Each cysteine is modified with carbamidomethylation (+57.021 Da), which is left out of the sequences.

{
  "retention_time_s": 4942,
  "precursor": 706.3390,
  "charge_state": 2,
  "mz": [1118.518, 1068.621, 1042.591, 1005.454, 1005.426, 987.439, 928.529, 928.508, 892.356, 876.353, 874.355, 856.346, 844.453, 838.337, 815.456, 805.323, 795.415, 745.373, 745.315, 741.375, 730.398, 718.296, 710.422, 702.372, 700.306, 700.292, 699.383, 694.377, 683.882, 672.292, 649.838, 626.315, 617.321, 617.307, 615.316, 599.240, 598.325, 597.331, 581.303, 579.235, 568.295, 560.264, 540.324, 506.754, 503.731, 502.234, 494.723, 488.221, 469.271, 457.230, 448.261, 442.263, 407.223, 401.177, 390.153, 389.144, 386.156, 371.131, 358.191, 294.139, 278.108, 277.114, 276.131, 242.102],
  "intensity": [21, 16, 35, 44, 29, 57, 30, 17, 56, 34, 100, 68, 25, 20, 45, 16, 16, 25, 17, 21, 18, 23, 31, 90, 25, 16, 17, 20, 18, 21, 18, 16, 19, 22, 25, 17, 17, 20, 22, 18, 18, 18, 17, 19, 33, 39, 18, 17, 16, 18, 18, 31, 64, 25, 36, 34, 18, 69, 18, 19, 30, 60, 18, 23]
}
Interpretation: EQMLDTSSLLQF (99%)
Modified residues: none; Elemental formula: C61H98N14O22S; Calculated mass: 1410.6701 Da; Precursor mass error: -4.7 ppm; Matched intensity: 39%; Backbone bonds with an ion: 8 of 11; Source protein: E3 ubiquitin-protein ligase RNF213 (RNF213, Q63HN8); Residues: 732-743; Species: Homo sapiens; Precursor neutral mass: 1410.663 Da; Peptide ends: one end was not made by the enzyme
Assigned peaks: 276.131 y2-H2O, 277.114 y2-NH3, 294.139 y2, 371.131 b3-H2O, 389.144 b3, 407.223 y3, 442.263 int(SLLQ), 502.234 b4, 599.240 b5-H2O, 694.377 y6, 700.292 b6-H2O, 718.296 b6, 795.415 y7, 805.323 b7, 874.355 b8-H2O, 892.356 b8, 987.439 b9-H2O, 1005.454 b9, 1118.518 b10

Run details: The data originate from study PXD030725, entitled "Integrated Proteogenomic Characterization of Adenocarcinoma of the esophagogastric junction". Sample organism: Homo sapiens. Recorded for this sample: material: esophagogastric junction tissue. The protein sample was treated with trypsin for digestion. Mass spectrometer: autoflex.